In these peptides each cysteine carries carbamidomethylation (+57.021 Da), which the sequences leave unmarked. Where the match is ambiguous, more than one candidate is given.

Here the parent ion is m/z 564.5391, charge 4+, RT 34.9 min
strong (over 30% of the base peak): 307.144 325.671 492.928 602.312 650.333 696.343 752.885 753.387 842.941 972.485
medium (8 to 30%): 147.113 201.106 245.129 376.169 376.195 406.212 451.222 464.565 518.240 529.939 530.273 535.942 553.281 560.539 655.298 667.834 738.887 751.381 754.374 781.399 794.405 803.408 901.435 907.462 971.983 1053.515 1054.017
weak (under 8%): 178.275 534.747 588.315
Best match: GSLDRHMRLHMGITPFVCK (very high)
Theoretical neutral mass: 2254.1286 Da; Intensity explained: 60%; Bonds covered: 9 of 18; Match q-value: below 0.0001; Order not fixed by the main ion series: G1-H10
Marked peaks: 650.333 (y5), 696.343 (b12 2+), 602.312 (b10 2+), 325.671 (y5 2+), 307.144 (y2), 753.387 (b13 2+ isotope), 752.885 (b13 2+), 464.565 (b12 3+), 553.281 (y4), 406.212 (y3), 794.405 (b14-H2O 2+), 751.381 (y6), 376.195 (y6 2+), 245.129 (int PF), 147.113 (y1), 535.942 (b14 3+), 667.834 (b11 2+), 803.408 (b14 2+)

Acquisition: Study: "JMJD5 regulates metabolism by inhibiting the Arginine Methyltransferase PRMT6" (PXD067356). Species listed for the study: Homo sapiens and Mus musculus. Experimental condition: genotype: JMJD5 wild type. Digest: trypsin. Spectra from Orbitrap Fusion Lumos, fragmentation method HCD.